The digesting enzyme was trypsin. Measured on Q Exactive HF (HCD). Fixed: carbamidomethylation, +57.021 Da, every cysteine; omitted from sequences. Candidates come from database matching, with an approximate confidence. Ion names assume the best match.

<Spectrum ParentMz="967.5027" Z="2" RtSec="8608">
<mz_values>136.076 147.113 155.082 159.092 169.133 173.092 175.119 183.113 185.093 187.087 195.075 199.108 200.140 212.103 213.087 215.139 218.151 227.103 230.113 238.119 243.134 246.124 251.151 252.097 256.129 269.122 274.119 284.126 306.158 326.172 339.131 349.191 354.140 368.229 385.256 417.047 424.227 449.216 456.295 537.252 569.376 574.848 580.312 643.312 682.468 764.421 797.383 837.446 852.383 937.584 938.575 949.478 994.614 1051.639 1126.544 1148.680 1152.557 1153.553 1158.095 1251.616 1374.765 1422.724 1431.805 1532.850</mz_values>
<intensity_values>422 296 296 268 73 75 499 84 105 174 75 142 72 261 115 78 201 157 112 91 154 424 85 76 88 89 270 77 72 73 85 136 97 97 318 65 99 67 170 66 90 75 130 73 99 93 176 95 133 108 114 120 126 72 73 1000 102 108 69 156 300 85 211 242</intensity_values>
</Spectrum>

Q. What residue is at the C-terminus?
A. Arginine, R.

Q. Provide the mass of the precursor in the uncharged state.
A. M = (m/z − 1.00728) × 2 = 1932.991 Da.

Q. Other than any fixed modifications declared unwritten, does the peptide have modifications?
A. Nope.

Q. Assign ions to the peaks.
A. 175.119 -> y1; 385.256 -> y3; 456.295 -> y4; 569.376 -> y5; 682.468 -> y6; 937.584 -> y9; 994.614 -> y10; 1051.639 -> y11; 1148.680 -> y12; 574.848 -> y12++; 1374.765 -> y14; 1431.805 -> y15; 1532.850 -> y16; 274.119 -> b2; 368.229 -> y3-NH3; 246.124 -> a2; 155.082 -> internal GP; 199.108 -> internal PE-CO; 212.103 -> internal PGG; 215.139 -> internal TL; 227.103 -> internal PE; 230.113 -> internal QT; 238.119 -> internal TGP-H2O; 256.129 -> internal TGP; 284.126 -> internal GPE; 159.092 -> immonium W

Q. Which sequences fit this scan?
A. SWQTGPEPGGPGTLLAPLR
How sure: strong
Other candidates: none in contention

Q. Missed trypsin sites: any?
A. The peptide contains none.

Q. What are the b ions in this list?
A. b2.